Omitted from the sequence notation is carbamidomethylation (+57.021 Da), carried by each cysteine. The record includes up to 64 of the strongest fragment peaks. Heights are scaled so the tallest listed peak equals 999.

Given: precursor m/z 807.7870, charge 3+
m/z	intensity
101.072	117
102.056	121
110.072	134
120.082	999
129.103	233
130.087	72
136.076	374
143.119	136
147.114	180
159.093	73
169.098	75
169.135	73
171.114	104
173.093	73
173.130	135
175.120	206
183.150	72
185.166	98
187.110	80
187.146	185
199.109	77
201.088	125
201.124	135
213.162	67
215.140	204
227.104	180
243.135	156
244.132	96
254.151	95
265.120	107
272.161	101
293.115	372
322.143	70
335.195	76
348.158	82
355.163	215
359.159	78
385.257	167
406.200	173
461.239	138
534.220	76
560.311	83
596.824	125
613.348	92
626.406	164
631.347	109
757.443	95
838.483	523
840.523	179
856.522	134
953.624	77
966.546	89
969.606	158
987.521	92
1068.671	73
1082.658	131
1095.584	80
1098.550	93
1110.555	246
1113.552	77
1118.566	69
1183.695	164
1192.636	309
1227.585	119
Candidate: KVVVTELALEFPEQPDLQPIR - 90%
PTMs: none
Theoretical neutral mass: 2420.3315 Da
Precursor mass error: +3.2 ppm
Taxon: Candida albicans
Observed mass: 2420.339 Da
Order taken from the database: K1-A8, P15-D16, L17-Q18, P19-I20
Assigned peaks: 175.12: y1 | 385.26: y3 | 626.41: y5 | 838.48: y7 | 966.55: y8 | 1095.58: y9 | 1192.64: y10 | 596.82: y10^2 | 840.52: b8 | 953.62: b9 | 1082.66: b10 | 355.16: PEQ internal | 101.07: imm Q | 102.06: imm E | 120.08: imm F

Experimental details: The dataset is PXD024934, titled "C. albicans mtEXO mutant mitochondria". The origin of the sample is Candida albicans. Digestion: trypsin. For these measurements the instrument was LTQ Orbitrap Elite and fragmentation was done by HCD.